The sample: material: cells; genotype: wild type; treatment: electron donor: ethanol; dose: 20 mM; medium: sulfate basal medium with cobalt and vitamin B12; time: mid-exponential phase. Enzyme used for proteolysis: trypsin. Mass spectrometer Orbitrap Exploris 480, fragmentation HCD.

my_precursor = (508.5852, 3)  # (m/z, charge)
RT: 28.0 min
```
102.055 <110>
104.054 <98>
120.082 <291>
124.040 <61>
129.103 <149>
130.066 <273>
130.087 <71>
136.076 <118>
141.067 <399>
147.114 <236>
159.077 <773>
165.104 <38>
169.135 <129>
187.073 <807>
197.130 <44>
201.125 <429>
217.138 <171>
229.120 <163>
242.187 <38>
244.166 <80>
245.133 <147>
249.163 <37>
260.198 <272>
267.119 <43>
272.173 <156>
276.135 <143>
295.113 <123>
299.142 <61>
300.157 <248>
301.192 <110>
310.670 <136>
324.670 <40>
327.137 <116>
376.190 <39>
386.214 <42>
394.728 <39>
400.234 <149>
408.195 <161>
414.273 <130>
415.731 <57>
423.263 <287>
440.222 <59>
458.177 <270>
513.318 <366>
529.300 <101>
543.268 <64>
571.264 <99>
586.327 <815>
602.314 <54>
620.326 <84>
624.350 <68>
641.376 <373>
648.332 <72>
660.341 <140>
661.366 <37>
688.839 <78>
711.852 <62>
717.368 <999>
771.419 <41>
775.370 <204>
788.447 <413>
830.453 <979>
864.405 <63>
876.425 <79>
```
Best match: TGRFWTDMDLGPK, near certain, 99%
Modifications: none; Elemental formula: C68H102N18O20S; Monoisotopic mass: 1522.7238 Da; Precursor error: +6.5 ppm; Protein: Heterodisulfide reductase subunit C (C3Y92_00555, A0A4P6HL63); Order taken from the database: R3-W5
Peak annotations: imm M (104.05), imm F (120.08), y1-H2O (129.10), y1-NH3 (130.09), b2-H2O (141.07), y1 (147.11), b2 (159.08), y2 (244.17), y3 (301.19), b5(2+) (324.67), y4 (414.27), y5 (529.30), b5 (648.33), y6 (660.34), y12(2+) (711.85), y7 (775.37), b7 (864.41), y8 (876.43)
Looks chimeric with: GELMYYLK (2+, m/z 508.76): b2 (187.07), y2 (260.20), b3 (300.16), y3 (423.26), y4 (586.33), y5 (717.37), y6 (830.45)